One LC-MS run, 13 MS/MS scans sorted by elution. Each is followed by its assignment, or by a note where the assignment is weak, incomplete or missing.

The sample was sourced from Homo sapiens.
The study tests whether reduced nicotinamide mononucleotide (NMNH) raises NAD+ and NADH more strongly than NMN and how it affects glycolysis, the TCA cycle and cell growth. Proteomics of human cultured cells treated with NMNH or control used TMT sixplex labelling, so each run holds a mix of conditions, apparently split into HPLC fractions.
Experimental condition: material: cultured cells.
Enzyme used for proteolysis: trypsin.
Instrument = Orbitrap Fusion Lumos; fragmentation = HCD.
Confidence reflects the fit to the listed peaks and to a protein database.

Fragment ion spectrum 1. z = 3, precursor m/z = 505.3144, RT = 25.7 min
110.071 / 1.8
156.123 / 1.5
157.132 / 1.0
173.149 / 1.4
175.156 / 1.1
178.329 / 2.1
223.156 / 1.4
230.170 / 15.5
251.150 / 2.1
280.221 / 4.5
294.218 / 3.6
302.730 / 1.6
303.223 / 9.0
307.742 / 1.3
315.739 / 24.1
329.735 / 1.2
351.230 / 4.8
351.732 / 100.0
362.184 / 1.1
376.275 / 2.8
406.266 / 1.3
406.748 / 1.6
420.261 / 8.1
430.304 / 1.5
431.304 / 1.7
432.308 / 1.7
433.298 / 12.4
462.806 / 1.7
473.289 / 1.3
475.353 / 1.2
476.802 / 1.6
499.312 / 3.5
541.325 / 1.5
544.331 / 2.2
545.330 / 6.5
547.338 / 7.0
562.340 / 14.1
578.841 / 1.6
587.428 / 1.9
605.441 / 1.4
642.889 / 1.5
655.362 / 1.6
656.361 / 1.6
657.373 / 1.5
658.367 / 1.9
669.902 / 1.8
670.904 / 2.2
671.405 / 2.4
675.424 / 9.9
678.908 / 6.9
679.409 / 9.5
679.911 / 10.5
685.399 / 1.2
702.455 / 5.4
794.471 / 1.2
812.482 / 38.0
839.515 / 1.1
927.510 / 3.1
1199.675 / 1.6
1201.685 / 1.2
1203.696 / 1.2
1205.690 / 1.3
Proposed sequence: (tmt)-K(tmt)N(deam)HLEGK(tmt)
Estimated probability: 99%
Theoretical neutral mass: 1512.9233 Da
Explained intensity: 64%
Protein: Bifunctional phosphoribosylaminoimidazole carboxylase/phosphoribosylaminoimidazole succinocarboxamide synthetase (PAICS, P22234)
Residues: 47-53
Organism: Homo sapiens
Matched peaks: 351.732 is b2 2+ | 812.482 is y5 | 230.170 is tag ion | 562.340 is y3 | 433.298 is y2 | 675.424 is y4 | 420.261 is b3 2+ | 702.455 is b2 | 294.218 is b1 2+ | 499.312 is parent-H2O 3+ | 927.510 is y6 | 376.275 is y1 | 544.331 is y3-H2O | 251.150 is internal-HL | 587.428 is b1 | 110.071 is imm H | 476.802 is b4 2+ | 406.748 is y5 2+ | 541.325 is b5 2+ | 223.156 is internal-HL-CO | 794.471 is y5-H2O | 839.515 is b3

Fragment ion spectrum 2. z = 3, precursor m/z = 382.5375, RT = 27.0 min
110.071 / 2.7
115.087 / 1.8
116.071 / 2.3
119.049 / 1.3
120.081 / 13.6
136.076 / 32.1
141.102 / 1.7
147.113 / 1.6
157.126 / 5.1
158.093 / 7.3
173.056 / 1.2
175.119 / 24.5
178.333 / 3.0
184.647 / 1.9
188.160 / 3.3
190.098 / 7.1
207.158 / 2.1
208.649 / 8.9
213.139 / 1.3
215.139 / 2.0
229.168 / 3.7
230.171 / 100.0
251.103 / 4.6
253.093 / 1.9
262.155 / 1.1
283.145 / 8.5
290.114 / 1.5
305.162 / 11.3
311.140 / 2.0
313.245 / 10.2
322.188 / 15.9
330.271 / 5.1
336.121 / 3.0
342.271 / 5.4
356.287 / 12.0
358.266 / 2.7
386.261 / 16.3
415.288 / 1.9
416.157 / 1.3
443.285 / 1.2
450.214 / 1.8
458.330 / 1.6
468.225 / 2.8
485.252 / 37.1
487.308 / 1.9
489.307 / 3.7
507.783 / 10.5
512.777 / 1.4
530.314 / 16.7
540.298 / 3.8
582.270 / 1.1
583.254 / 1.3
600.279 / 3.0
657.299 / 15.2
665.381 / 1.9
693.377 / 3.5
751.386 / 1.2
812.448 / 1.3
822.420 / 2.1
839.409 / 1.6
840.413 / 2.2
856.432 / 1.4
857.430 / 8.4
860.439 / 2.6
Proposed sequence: MK(tmt)GDYFR
Estimated probability: 99%
Theoretical neutral mass: 1144.5902 Da
Explained intensity: 65%
Matched peaks: 230.171 is tag ion | 485.252 is y3 | 136.076 is imm Y | 175.119 is y1 | 530.314 is internal-K(tmt)GD | 322.188 is y2 | 657.299 is y5 | 120.081 is imm F | 305.162 is y2-NH3 | 507.783 is y6 2+ | 158.093 is y1-NH3 | 489.307 is b2 | 693.377 is internal-K(tmt)GDY | 600.279 is y4 | 336.121 is internal-GDY | 468.225 is y3-NH3 | 583.254 is y4-NH3 | 582.270 is y4-H2O

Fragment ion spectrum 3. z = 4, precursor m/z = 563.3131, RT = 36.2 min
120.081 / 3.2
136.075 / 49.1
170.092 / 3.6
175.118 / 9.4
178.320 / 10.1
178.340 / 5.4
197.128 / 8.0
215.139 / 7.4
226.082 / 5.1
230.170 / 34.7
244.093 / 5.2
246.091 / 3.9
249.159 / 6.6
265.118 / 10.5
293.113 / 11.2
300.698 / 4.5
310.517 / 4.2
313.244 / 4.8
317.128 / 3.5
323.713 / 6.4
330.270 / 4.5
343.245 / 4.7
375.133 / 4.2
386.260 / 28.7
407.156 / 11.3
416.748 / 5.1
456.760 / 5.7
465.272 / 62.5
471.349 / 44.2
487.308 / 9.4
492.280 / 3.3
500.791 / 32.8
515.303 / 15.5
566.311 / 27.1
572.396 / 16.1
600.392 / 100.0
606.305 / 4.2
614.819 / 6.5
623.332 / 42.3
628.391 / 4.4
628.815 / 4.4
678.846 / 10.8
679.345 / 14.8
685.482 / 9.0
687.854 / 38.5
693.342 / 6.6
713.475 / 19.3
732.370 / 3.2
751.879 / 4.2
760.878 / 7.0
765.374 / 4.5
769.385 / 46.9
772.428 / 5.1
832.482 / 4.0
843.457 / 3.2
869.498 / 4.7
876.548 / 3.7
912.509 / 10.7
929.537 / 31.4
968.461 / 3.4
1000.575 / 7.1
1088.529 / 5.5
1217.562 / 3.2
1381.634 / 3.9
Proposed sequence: LK(tmt)EIYENMAPGENK(tmt)R
Estimated probability: 99%
Theoretical neutral mass: 2249.2244 Da
Explained intensity: 81%
Protein: 26S proteasome non-ATPase regulatory subunit 2 (PSMD2, Q13200)
Residues: 106-120
Organism: Homo sapiens
Matched peaks: 600.392 is b3 | 465.272 is y6 2+ | 136.075 is imm Y | 769.385 is y11 2+ | 471.349 is b2 | 623.332 is y9 2+ | 687.854 is y10 2+ | 230.170 is tag ion | 500.791 is y7 2+ | 929.537 is y6 | 566.311 is y8 2+ | 713.475 is b4 | 572.396 is a3 | 679.345 is y10-NH3 2+ | 407.156 is internal-YEN | 293.113 is internal-YE | 678.846 is y10-H2O 2+ | 912.509 is y6-NH3 | 265.118 is internal-YE-CO | 175.118 is y1 | 487.308 is internal-K(tmt)E | 685.482 is a4 | 1000.575 is y7 | 760.878 is y11-NH3 2+ | 614.819 is y9-NH3 2+ | 323.713 is y3 2+ | 456.760 is y6-NH3 2+ | 244.093 is internal-EN | 416.748 is y5 2+ | 226.082 is internal-EN-H2O | 300.698 is b3 2+ | 375.133 is internal-ENM | 310.517 is y6 3+ | 832.482 is y5 | 246.091 is internal-NM | 317.128 is internal-NMA | 492.280 is y7-NH3 2+

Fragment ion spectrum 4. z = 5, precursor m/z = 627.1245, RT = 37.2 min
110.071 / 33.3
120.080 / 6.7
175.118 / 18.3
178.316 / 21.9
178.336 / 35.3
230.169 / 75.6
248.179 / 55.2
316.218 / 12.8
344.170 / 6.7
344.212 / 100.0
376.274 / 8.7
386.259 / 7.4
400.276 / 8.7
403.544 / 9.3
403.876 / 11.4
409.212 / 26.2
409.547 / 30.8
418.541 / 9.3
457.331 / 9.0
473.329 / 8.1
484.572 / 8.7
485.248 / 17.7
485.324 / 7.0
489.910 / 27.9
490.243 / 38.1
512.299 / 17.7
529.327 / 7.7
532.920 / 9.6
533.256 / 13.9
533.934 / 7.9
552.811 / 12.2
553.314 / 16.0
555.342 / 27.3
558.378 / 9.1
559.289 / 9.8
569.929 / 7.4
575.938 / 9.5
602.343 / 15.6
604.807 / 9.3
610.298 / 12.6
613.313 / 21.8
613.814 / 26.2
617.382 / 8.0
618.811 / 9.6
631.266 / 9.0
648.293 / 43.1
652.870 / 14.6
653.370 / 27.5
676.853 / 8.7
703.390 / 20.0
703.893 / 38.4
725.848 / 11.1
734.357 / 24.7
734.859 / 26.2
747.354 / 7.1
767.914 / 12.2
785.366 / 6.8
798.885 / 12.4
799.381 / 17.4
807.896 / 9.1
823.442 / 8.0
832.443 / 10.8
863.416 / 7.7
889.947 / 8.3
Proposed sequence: (tmt)-HTTERDFHVDEQ(deam)TTVK(tmt)VPMMNR isolated at M+1
Estimated probability: 65%
Also possible: (tmt)-HTTERDFHVDEQTTVK(tmt)VPMMNR isolated at M+2, 20%
Either deamidation, or the instrument picked a heavier isotope.
Protein: Alpha-1-antiproteinase (SERPINA1, P34955)
Residues: 224-245
Organism: Bos taurus
Matched peaks, taking the likeliest candidate: 230.169 is tag ion | 648.293 is y5 | 703.893 is y10 2+ 13C | 490.243 is b10 3+ 13C | 110.071 is imm H | 489.910 is b10 3+ | 653.370 is y9 2+ 13C | 734.859 is b10 2+ 13C | 734.357 is b10 2+ | 703.390 is y10 2+ | 175.118 is y1 | 485.248 is b6 2+ | 799.381 is b11 2+ 13C | 553.314 is y7 2+ 13C | 602.343 is y8 2+ | 652.870 is y9 2+ | 533.256 is b11 3+ 13C | 798.885 is b11 2+ | 767.914 is y11 2+ | 552.811 is y7 2+ | 725.848 is b10-NH3 2+ | 832.443 is y12 2+ | 618.811 is b8-NH3 2+ | 532.920 is b11 3+ | 575.938 is b12 3+ | 418.541 is b8 3+ | 558.378 is internal-TVK(tmt) | 631.266 is y5-NH3 | 676.853 is b9 2+ | 889.947 is y13 2+ | 823.442 is y12-H2O 2+ | 863.416 is b12 2+ | 747.354 is y6 | 120.080 is imm F

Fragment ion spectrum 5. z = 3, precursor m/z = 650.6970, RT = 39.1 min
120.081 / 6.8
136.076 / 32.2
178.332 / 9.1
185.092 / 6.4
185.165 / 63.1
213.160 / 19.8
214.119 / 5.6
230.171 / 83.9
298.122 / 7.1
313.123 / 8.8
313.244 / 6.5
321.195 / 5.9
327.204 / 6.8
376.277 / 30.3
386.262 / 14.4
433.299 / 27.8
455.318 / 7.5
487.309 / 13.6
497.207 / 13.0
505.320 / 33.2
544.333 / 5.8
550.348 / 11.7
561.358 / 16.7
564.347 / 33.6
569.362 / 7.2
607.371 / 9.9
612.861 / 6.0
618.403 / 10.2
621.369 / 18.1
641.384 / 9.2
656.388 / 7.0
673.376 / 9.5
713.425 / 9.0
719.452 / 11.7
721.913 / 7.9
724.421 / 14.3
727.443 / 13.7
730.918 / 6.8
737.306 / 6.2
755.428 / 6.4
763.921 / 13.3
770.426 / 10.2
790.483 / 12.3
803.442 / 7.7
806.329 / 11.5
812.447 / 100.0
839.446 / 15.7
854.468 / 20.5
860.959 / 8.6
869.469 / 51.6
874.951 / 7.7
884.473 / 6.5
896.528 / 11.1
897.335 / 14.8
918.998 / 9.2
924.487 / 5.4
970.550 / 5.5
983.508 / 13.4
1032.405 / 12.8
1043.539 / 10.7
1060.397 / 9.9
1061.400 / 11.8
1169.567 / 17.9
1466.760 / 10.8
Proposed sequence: IVNPK(tmt)GEEK(tmt)PSMY
Estimated probability: 99%
Theoretical neutral mass: 1949.0698 Da
Explained intensity: 51%
Protein: Proteasome activator complex subunit 2 (PSME2, Q9UL46)
Residues: 227-239
Organism: Homo sapiens
Matched peaks: 812.447 is y10 2+ | 230.171 is tag ion | 185.165 is a2 | 869.469 is y11 2+ | 136.076 is imm Y | 854.468 is y5 | 213.160 is b2 | 1169.567 is y8 | 727.443 is b9 2+ | 983.508 is y6 | 763.921 is y9 2+ | 497.207 is y4 | 770.426 is internal-PK(tmt)GEE | 673.376 is internal-K(tmt)GEE | 641.384 is internal-PK(tmt)GE | 918.998 is y12 2+ | 313.123 is y2 | 860.959 is y11-NH3 2+ | 803.442 is y10-H2O 2+ | 569.362 is internal-NPK(tmt) | 327.204 is b3 | 544.333 is internal-K(tmt)GE

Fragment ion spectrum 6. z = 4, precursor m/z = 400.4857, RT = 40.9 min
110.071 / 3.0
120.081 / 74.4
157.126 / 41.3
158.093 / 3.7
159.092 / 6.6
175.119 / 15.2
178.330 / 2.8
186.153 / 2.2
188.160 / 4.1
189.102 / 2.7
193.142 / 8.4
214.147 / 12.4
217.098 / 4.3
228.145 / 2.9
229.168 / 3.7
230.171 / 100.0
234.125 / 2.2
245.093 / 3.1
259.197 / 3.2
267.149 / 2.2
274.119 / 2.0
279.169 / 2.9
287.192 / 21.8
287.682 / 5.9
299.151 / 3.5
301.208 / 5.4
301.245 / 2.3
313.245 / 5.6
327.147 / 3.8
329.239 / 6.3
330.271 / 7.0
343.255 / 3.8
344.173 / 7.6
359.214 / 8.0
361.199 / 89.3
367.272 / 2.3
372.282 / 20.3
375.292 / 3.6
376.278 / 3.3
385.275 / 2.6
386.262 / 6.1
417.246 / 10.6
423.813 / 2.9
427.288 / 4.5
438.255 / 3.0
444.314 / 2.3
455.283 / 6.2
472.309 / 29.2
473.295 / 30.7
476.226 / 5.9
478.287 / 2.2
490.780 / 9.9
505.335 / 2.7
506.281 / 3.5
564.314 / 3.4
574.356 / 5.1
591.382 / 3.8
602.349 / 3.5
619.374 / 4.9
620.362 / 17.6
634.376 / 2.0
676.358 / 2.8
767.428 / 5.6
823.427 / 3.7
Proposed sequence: K(tmt)NFFK(tmt)DWR
Estimated probability: 85%
Also possible: (tmt)-KNFFK(tmt)DWR, 10%
These differ only in where the modification sits.
Theoretical neutral mass: 1597.9135 Da
Explained intensity: 65%
Protein: DNA topoisomerase 1 (TOP1, P11387)
Residues: 276-283
Organism: Homo sapiens
Matched peaks, taking the likeliest candidate: 230.171 is tag ion | 361.199 is y2 | 120.081 is imm F | 473.295 is internal-K(tmt)D | 472.309 is b2 | 620.362 is internal-FK(tmt)D | 175.119 is y1 | 417.246 is y4 2+ | 490.780 is y5 2+ | 344.173 is y2-NH3 | 330.271 is a1 | 159.092 is imm W | 455.283 is b2-NH3 | 476.226 is y3 | 767.428 is internal-FFK(tmt)D | 619.374 is b3 | 591.382 is a3 | 158.093 is y1-NH3 | 602.349 is b3-NH3 | 564.314 is y6 2+ | 228.145 is b2-NH3 2+ | 505.335 is internal-FK(tmt) | 444.314 is a2

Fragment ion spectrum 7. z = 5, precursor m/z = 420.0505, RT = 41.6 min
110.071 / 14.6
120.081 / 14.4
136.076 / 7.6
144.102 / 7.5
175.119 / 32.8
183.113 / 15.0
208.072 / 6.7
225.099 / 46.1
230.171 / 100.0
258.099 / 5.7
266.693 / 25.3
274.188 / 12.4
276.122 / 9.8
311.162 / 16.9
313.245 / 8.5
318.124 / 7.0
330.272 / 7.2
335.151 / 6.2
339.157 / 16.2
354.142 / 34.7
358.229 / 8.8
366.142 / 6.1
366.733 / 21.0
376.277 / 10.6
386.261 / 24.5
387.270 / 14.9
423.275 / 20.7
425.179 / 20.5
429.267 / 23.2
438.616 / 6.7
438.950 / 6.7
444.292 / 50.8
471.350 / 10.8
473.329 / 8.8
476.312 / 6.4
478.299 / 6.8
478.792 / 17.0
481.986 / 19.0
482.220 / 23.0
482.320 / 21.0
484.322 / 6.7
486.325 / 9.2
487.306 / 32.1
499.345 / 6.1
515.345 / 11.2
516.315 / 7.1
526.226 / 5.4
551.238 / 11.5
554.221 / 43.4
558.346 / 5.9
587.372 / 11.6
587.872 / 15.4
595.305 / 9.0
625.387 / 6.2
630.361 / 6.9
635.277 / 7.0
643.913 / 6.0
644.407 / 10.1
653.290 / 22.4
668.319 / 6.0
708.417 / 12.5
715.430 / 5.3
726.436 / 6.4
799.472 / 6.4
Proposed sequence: SHEAEVLK(tmt)QLAEK(tmt)R
Estimated probability: 99%
Theoretical neutral mass: 2095.2155 Da
Explained intensity: 58%
Protein: Stathmin (STMN1, P16949)
Residues: 63-76
Organism: Homo sapiens
Matched peaks: 230.171 is tag ion | 444.292 is y7 3+ | 225.099 is b2 | 554.221 is b5 | 354.142 is b3 | 175.119 is y1 | 487.306 is y6 2+ | 266.693 is y2 2+ | 653.290 is b6 | 482.320 is y8 3+ 13C | 366.733 is y4 2+ | 423.275 is y5 2+ | 425.179 is b4 | 481.986 is y8 3+ | 478.792 is y6-NH3 2+ | 110.071 is imm H | 471.350 is internal-LK(tmt) | 486.325 is internal-K(tmt)Q | 635.277 is b6-H2O | 478.299 is y6-H2O 2+ | 558.346 is internal-AEK(tmt) | 526.226 is a5 | 715.430 is y4-NH3

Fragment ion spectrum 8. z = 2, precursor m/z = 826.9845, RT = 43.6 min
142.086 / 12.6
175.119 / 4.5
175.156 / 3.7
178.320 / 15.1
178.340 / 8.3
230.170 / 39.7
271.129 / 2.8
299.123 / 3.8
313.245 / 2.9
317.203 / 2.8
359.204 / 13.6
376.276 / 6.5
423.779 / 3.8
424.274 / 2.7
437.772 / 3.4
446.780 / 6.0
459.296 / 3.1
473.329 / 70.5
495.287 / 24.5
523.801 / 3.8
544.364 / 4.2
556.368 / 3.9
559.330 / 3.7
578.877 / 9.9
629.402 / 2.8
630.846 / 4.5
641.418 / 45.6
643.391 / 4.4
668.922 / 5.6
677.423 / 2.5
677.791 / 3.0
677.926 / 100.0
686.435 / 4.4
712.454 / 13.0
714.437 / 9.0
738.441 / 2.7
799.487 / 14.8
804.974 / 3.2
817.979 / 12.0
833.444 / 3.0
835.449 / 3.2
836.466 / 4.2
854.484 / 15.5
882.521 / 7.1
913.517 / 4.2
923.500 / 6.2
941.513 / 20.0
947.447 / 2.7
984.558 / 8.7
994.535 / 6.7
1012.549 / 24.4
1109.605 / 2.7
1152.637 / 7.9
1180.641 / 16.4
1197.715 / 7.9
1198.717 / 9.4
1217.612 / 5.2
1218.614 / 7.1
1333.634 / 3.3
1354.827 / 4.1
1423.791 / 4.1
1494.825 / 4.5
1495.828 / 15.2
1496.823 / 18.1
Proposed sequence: (tmt)-PEPTK(lac)SAPAPK(tmt)
Estimated probability: 75%
Matched peaks: 473.329 is y2 | 641.418 is y4 | 230.170 is tag ion | 1012.549 is b7 | 941.513 is b6 | 1180.641 is b9 | 854.484 is b5 | 799.487 is y6 | 712.454 is y5 | 817.979 is parent-H2O 2+ | 984.558 is a7 | 994.535 is b7-H2O | 376.276 is y1 | 923.500 is b6-H2O | 836.466 is b5-H2O | 544.364 is y3 | 913.517 is a6 | 1109.605 is b8

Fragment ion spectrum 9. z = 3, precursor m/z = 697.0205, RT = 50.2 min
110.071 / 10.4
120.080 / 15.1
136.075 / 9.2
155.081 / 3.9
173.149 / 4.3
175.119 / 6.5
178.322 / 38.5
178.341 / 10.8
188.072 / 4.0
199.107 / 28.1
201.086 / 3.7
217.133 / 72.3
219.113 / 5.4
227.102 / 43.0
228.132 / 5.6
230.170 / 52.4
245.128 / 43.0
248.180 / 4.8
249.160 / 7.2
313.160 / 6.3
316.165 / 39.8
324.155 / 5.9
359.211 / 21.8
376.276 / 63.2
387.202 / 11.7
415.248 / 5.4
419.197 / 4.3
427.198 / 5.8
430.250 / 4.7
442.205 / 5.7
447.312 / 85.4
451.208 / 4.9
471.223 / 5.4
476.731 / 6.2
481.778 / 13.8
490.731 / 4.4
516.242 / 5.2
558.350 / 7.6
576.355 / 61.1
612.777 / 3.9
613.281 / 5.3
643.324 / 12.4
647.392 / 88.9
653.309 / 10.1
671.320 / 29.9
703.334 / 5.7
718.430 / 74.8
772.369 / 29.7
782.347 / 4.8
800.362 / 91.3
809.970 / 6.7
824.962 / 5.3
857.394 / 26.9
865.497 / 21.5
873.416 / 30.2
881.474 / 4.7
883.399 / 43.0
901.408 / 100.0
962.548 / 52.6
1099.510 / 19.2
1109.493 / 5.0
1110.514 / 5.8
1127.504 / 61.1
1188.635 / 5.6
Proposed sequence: (tmt)-EAD(-h2o)GSETPEPFAAEAK(tmt)
Estimated probability: 60%
Also possible: (tmt)-EADGS(-h2o)ETPEPFAAEAK(tmt), 25%
These differ only in where the modification sits.
Protein: Staphylococcal nuclease domain-containing protein 1 (SND1, Q7KZF4)
Residues: 234-249
Organism: Homo sapiens
Matched peaks, taking the likeliest candidate: 901.408 is b7 | 800.362 is b6 | 647.392 is y4 | 447.312 is y2 | 718.430 is y5 | 217.133 is internal-PF-CO | 376.276 is y1 | 576.355 is y3 | 1127.504 is b9 | 962.548 is y7 | 230.170 is tag ion | 245.128 is internal-PF | 227.102 is internal-PE | 883.399 is b7-H2O | 316.165 is internal-PFA | 873.416 is a7 | 671.320 is b5 | 772.369 is a6 | 199.107 is internal-TP | 359.211 is b1 | 865.497 is y6 | 1099.510 is a9 | 120.080 is imm F | 481.778 is y7 2+ | 643.324 is a5 | 387.202 is internal-PFAA | 653.309 is b5-H2O | 558.350 is y3-H2O | 324.155 is internal-PEP | 1188.635 is y9 | 219.113 is internal-FA | 471.223 is internal-PEPF | 516.242 is internal-PFAAE | 1109.493 is b9-H2O | 782.347 is b6-H2O | 430.250 is b2 | 201.086 is internal-AE

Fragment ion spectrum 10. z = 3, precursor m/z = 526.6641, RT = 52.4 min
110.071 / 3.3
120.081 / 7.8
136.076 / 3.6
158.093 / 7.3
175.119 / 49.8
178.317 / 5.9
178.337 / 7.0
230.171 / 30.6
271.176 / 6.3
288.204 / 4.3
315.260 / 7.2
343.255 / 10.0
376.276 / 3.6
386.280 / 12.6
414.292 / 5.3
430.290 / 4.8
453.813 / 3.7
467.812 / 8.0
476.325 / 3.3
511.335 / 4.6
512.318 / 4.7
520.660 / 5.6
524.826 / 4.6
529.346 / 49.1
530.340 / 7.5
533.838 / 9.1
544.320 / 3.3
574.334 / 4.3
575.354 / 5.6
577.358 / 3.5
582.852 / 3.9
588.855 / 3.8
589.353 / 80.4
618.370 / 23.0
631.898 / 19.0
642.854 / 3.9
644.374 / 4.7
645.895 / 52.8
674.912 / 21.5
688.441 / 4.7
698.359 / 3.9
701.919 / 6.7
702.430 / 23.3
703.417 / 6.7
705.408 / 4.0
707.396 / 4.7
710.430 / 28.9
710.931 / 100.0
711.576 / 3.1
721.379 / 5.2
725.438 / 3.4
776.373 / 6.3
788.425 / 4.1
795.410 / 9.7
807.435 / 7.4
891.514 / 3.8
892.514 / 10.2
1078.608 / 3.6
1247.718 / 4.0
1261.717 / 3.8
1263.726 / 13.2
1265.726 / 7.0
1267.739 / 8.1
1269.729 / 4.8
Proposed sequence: (tmt)-LAK(tmt)YN(deam)QLLR
Estimated probability: 99%
Theoretical neutral mass: 1576.9707 Da
Explained intensity: 50%
Protein: Alpha-enolase (ENO1, P06733)
Residues: 404-412
Organism: Homo sapiens
Matched peaks: 589.353 is b6 2+ | 645.895 is b7 2+ | 175.119 is y1 | 529.346 is y4 | 230.171 is tag ion | 618.370 is y8 2+ | 386.280 is b3 2+ | 343.255 is b1 | 467.812 is b4 2+ | 807.435 is y6 | 158.093 is y1-NH3 | 315.260 is a1 | 271.176 is y2-NH3 | 520.660 is parent-H2O 3+ | 414.292 is b2 | 512.318 is y4-NH3 | 644.374 is y5 | 707.396 is internal-AK(tmt)YN(deam) | 511.335 is y4-H2O | 574.334 is y7-NH3 2+ | 288.204 is y2 | 582.852 is y7 2+ | 136.076 is imm Y

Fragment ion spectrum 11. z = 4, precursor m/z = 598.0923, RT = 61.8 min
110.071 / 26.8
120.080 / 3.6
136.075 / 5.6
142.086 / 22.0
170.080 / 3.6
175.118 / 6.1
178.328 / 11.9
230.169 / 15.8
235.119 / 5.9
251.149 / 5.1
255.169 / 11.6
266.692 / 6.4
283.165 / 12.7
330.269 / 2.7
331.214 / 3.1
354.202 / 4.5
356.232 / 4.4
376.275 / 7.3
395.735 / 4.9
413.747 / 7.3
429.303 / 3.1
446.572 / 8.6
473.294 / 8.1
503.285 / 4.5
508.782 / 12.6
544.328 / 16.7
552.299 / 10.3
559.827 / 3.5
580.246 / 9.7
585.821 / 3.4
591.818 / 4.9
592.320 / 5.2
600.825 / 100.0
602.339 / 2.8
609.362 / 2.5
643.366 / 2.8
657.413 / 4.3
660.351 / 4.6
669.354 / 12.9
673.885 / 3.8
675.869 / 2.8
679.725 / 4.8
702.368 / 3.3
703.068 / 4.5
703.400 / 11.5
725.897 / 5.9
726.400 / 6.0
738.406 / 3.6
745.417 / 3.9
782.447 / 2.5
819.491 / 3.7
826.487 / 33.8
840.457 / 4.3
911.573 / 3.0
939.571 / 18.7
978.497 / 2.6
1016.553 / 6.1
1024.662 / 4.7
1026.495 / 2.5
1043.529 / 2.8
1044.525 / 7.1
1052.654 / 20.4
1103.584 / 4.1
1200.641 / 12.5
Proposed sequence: unknown

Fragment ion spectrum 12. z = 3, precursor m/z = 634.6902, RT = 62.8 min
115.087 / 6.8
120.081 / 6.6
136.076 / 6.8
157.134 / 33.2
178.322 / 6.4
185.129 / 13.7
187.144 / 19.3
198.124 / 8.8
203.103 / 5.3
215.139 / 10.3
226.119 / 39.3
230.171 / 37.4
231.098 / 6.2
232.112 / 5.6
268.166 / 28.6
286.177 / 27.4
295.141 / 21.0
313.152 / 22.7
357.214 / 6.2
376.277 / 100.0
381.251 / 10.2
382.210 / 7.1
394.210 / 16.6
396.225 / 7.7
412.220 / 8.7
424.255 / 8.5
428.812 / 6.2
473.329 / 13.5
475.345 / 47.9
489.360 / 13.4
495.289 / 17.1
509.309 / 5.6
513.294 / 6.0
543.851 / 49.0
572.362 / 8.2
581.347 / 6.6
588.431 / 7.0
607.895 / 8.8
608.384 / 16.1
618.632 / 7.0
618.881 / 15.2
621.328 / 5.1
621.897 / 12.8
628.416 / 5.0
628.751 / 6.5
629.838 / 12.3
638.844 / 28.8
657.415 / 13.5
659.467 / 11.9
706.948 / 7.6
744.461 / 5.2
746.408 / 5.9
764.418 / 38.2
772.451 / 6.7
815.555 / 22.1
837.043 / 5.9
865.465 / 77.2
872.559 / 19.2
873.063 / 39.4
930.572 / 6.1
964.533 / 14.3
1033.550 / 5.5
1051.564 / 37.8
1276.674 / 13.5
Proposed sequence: AITIAGVPQSVTEC(cam)VK(tmt)
Estimated probability: 99%
Theoretical neutral mass: 1901.0495 Da
Explained intensity: 64%
Protein: Poly(rC)-binding protein 1 (PCBP1, Q15365)
Residues: 145-160
Organism: Homo sapiens
Matched peaks: 376.277 is y1 | 865.465 is y5 | 475.345 is y2 | 226.119 is internal-PQ | 764.418 is y4 | 1051.564 is y7 | 230.171 is tag ion | 157.134 is a2 | 638.844 is y9 2+ | 268.166 is b3-H2O | 286.177 is b3 | 313.152 is internal-PQS | 295.141 is internal-PQS-H2O | 187.144 is internal-IT-CO | 608.384 is b7-H2O | 964.533 is y6 | 185.129 is b2 | 1276.674 is y9 | 629.838 is y9-H2O 2+ | 215.139 is internal-IT | 381.251 is b4-H2O | 198.124 is internal-PQ-CO | 412.220 is internal-VPQS | 382.210 is internal-GVPQ | 231.098 is internal-TE | 746.408 is y4-H2O | 509.309 is b6-H2O | 1033.550 is y7-H2O | 203.103 is internal-TE-CO

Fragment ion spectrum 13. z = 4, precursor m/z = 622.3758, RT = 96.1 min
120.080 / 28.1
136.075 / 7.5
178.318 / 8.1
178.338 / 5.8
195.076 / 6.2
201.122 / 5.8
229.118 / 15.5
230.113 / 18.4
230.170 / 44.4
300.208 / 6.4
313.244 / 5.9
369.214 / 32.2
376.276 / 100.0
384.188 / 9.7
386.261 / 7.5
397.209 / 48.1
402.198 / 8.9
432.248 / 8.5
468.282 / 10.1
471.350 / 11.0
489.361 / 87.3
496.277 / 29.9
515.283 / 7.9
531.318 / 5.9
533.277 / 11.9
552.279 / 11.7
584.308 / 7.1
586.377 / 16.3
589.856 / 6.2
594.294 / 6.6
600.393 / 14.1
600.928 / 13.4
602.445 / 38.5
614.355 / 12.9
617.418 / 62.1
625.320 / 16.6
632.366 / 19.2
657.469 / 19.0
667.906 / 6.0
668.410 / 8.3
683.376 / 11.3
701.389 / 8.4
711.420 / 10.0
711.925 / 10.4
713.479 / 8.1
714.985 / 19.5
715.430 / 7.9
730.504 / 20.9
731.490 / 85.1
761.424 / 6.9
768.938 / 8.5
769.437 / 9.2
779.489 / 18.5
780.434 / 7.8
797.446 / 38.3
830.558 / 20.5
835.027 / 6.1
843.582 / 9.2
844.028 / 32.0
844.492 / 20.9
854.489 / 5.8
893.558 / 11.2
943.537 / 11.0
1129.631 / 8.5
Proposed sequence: TQTAISVVEEDLK(tmt)LLQLK(tmt)
Estimated probability: 99%
Theoretical neutral mass: 2485.4773 Da
Explained intensity: 48%
Protein: Transport and Golgi organization protein 1 homolog (MIA3, Q5JRA6)
Residues: 1460-1477
Organism: Homo sapiens
Matched peaks: 376.276 is y1 | 489.361 is y2 | 617.418 is y3 | 230.170 is tag ion | 844.028 is y10 2+ | 730.504 is y4 | 714.985 is y8 2+ | 657.469 is y7 2+ | 230.113 is b2 | 586.377 is internal-DLK(tmt) | 229.118 is internal-VE | 600.393 is y3-NH3 | 600.928 is y6 2+ | 683.376 is b7-H2O | 893.558 is y11 2+ | 471.350 is y2-H2O | 384.188 is b4-H2O | 843.582 is y5 | 402.198 is b4 | 701.389 is b7 | 713.479 is y4-NH3 | 515.283 is b5 | 584.308 is b6-H2O | 835.027 is y10-H2O 2+ | 201.122 is internal-IS